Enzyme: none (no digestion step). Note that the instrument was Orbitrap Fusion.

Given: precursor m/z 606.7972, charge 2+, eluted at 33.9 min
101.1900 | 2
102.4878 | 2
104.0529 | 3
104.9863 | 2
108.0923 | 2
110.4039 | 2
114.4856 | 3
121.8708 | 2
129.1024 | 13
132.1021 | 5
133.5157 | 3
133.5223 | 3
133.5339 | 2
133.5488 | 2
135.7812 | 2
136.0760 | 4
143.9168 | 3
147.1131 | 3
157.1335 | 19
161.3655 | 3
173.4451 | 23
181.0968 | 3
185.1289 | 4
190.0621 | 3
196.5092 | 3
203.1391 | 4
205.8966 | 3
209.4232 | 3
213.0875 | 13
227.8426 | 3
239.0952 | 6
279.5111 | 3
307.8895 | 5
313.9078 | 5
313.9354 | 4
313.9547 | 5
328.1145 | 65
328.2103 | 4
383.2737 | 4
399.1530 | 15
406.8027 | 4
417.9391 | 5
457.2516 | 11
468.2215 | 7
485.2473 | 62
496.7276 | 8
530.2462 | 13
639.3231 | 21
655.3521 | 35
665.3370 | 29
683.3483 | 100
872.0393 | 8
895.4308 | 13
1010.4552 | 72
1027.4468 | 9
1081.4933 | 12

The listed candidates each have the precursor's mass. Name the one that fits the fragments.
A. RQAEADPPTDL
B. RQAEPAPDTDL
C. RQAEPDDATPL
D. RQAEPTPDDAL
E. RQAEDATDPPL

Answer: D
Count the b and y ions that match: 3 for A, 3 for B, 3 for C, 8 for D and 3 for E.

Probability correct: 99%
Peaks accounted for: 132.10: y1, 185.13: y2-H2O, 203.14: y2, 213.09: int(PD), 328.11: int(PDD), 328.21: a3, 399.15: int(PDDA), 457.25: a4, 468.22: b4-NH3, 485.25: b4, 496.73: b9-H2O^2, 530.25: y5, 655.35: a6, 665.34: b6-H2O, 683.35: b6, 895.43: b8, 1010.46: b9, 1081.49: b10